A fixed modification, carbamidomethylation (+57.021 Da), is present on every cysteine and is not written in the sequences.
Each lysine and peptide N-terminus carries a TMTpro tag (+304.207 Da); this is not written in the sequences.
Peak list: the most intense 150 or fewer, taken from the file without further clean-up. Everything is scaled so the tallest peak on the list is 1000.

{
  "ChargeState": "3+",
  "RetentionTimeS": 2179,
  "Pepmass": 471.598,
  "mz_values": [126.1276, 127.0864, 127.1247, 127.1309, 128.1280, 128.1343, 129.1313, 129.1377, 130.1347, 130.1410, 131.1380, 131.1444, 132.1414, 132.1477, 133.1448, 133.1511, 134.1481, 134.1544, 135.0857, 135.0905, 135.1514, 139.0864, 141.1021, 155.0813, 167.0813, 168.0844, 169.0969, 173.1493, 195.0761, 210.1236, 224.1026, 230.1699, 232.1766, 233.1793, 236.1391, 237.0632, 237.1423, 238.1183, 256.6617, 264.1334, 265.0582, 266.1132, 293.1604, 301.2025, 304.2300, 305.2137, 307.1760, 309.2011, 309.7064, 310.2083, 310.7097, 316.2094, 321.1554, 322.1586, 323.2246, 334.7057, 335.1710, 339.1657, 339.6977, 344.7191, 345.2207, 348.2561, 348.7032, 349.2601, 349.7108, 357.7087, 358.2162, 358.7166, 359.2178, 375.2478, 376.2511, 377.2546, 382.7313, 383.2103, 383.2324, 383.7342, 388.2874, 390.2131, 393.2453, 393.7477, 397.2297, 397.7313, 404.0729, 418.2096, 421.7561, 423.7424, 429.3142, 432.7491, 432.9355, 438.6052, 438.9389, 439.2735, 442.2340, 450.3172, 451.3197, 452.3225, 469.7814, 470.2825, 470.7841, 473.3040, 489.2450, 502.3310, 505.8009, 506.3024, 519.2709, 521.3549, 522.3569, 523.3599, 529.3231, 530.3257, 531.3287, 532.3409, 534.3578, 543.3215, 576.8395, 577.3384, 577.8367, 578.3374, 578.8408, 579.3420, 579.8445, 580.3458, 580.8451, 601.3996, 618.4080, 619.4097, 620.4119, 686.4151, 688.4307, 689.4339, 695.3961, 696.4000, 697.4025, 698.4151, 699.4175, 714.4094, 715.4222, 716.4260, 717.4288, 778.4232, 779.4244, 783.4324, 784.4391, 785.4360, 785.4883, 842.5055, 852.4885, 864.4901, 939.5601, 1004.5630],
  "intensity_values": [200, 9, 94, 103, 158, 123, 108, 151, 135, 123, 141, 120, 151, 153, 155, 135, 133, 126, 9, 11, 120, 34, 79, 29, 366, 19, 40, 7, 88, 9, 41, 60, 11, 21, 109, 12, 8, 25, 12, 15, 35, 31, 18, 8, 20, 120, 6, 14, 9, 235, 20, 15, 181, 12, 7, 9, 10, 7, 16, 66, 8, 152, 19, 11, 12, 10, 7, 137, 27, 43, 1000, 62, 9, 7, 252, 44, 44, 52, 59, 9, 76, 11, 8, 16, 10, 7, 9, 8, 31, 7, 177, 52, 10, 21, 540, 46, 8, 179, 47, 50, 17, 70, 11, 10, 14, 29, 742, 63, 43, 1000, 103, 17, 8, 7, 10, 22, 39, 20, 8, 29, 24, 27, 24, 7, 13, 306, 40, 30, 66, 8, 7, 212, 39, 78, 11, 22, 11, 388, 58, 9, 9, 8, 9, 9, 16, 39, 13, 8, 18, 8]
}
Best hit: APGPS[Phospho]PAK (0.99)
PTMs: phosphorylation on S5
Matched intensity: 71%
Backbone bonds with an ion: 6 of 7
Organism: Homo sapiens
Measured neutral mass: 1411.772 Da
Peak labels: 530.3257 [b3]; 376.2511 [b1]; 522.3569 [y2]; 451.3197 [y1]; 619.4097 [y3]; 310.2083 [y3(2+)]; 696.4000 [b5-H3PO4]; 126.1276 [reporter]; 438.9389 [p-H3PO4(3+)]; 128.1280 [reporter]; 133.1448 [reporter]; 132.1477 [reporter]; 348.2561 [a1]; 132.1414 [reporter]; 129.1377 [reporter]; 131.1380 [reporter]; 133.1511 [reporter]; 130.1347 [reporter]; 134.1481 [reporter]; 134.1544 [reporter]; 130.1410 [reporter]; 128.1343 [reporter]; 131.1444 [reporter]; 305.2137 [intact tag]; 135.1514 [reporter]; 129.1313 [reporter]; 531.3287 [b3 iso1]; 127.1309 [reporter]; 127.1247 [reporter]; 141.1021 [int PA-CO]; 502.3310 [a3]; 688.4307 [y4-H3PO4]; 344.7191 [y4-H3PO4(2+)]; 523.3599 [y2 iso1]; 377.2546 [b1 iso1]; 393.2453 [y5-H3PO4(2+)]; 439.2735 [p-H3PO4(3+) iso1]; 473.3040 [b2]; 452.3225 [y1 iso1]; 169.0969 [int PA]; 620.4119 [y3 iso1]; 697.4025 [b5-H3PO4 iso1]; 842.5055 [y6-H3PO4]; 265.0582 [int PS[Phospho]]; 155.0813 [int PG]; 310.7097 [y3(2+) iso1]; 939.5601 [y7-H3PO4]; 785.4883 [y5-H3PO4]; 519.2709 [y7(2+)]; 237.0632 [int PS[Phospho]-CO]; 349.2601 [a1 iso1]; 421.7561 [y6-H3PO4(2+)]; 442.2340 [y5(2+)]; 393.7477 [y5-H3PO4(2+) iso1]; 127.0864 [int PG-CO]; 689.4339 [y4-H3PO4 iso1]; 345.2207 [y4-H3PO4(2+) iso1]; 864.4901 [b7-H3PO4]; 601.3996 [y3-H2O]

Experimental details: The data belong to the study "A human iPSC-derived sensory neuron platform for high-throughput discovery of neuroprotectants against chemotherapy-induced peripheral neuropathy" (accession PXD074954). The sample analysed here came from Homo sapiens. Experimental condition: run type: fraction series; extract: Fe-NTA phosphopeptide enrichment; fraction: 10. Proteins were proteolysed with trypsin. Fragmentation: HCD; instrument: Orbitrap Ascend.